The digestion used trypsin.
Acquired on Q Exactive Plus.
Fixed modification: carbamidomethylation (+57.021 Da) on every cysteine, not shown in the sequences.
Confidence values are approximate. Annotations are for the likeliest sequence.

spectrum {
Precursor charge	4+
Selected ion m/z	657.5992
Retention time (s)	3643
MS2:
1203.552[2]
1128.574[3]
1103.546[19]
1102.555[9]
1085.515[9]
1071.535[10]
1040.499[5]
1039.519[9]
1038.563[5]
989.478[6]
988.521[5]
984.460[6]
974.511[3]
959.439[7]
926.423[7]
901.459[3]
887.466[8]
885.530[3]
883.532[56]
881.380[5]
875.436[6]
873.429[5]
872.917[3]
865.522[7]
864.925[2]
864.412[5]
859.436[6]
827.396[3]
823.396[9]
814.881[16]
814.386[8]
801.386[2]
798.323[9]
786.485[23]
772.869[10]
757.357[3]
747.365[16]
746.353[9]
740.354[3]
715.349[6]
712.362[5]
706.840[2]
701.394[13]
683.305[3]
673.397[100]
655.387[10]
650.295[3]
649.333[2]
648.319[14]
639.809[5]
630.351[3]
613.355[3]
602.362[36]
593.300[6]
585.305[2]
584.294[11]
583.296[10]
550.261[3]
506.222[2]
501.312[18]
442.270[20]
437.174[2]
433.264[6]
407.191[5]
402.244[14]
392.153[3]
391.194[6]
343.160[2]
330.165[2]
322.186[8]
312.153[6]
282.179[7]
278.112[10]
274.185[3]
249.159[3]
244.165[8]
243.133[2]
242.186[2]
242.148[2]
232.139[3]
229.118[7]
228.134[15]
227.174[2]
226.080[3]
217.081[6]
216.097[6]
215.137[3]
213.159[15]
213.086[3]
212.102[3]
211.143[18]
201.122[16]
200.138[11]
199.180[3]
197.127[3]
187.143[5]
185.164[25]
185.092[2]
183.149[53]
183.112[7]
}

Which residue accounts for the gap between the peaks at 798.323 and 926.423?
Gap of 128.100 observed, consistent with residue mass 128.095 for lysine (K).

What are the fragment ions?
673.40 y6
883.53 y8
183.15 internal PI-CO
602.36 y5
786.49 y7
442.27 y8²⁺
211.14 internal PI
501.31 y4
201.12 internal TV
814.88 b13-NH3²⁺
228.13 internal NL
402.24 y3
200.14 internal NL-CO
772.87 b12²⁺
278.11 internal YN
655.39 y6-H2O
798.32 b6
1039.52 b8
823.40 b13²⁺
814.39 b13-H2O²⁺
865.52 y8-H2O
926.42 b7
229.12 internal LD
183.11 internal TV-H2O
282.18 internal PIA
433.26 y8-H2O²⁺
715.35 b11²⁺
312.15 internal LDT-H2O
217.08 internal DT
391.19 internal FDK
407.19 b3
864.41 b14-NH3²⁺
274.19 y2
650.30 b10-NH3²⁺
872.92 b14²⁺
197.13 internal VP
683.31 b5
330.17 internal LDT
706.84 b11-NH3²⁺
506.22 internal YNLD
343.16 internal NLD
242.19 internal KI

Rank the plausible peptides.
KYDEFDKIYNLDTVPIATVQVR
Confidence: 99%

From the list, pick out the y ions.
y2, y3, y4, y5, y6, y7 and y8.

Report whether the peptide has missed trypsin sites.
It contains 2, located after K1 and K7.

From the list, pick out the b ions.
b3, b5, b6, b7, b8, b11, b12, b13 and b14.

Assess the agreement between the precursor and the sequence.
Theory gives m/z 657.5983; the error is then +1.3 ppm.